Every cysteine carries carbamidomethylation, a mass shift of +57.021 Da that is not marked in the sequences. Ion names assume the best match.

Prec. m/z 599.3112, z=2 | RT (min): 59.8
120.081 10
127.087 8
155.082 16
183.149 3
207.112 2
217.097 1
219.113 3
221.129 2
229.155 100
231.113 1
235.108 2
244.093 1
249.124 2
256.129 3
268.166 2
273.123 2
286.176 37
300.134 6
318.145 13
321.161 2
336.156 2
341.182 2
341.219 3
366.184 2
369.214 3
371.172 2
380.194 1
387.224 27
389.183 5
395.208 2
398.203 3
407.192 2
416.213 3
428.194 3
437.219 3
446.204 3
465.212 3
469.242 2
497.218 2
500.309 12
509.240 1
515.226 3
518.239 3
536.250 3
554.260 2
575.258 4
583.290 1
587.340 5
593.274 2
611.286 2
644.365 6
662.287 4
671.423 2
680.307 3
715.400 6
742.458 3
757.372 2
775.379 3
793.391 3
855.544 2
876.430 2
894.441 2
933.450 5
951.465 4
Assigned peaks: 229.155 (y2 +PL), 286.176 (y3 +G), 387.224 (y4 +T), 500.309 (y5 +I), 587.340 (y6 +S), 644.365 (y7 +G), 715.400 (y8 +A), 235.108 (b2 +FS), 336.156 (b3 +T), 554.260 (b5 +FA), 611.286 (b6 +G), 268.166 (y3-H2O), 369.214 (y4-H2O), 217.097 (b2-H2O), 318.145 (b3-H2O), 465.212 (b4-H2O), 536.250 (b5-H2O), 593.274 (b6-H2O), 680.307 (b7-H2O), 793.391 (b8-H2O), 894.441 (b9-H2O), 951.465 (b10-H2O), 207.112 (a2), 583.290 (a6), 127.087 (GP-CO internal), 155.082 (GP internal), 219.113 (FA internal), 221.129 (TF-CO internal), 231.113 (TF-H2O internal), 249.124 (TF internal), 256.129 (TGP internal), 407.192 (STFA internal), 120.081 (imm(F))
Possible sequences:
  FSTFAGSITGPL | almost certain
Formula: C56H84N12O17 | Monoisotopic mass: 1196.6077 Da | Mass error: +0.1 ppm | Explained intensity: 78% | Bonds covered: 9 of 11 | Species: Homo sapiens | Precursor neutral mass: 1196.608 Da | Order taken from the database: F1-S2, P11-L12

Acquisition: The origin of the sample is Homo sapiens. Dissociation method: HCD.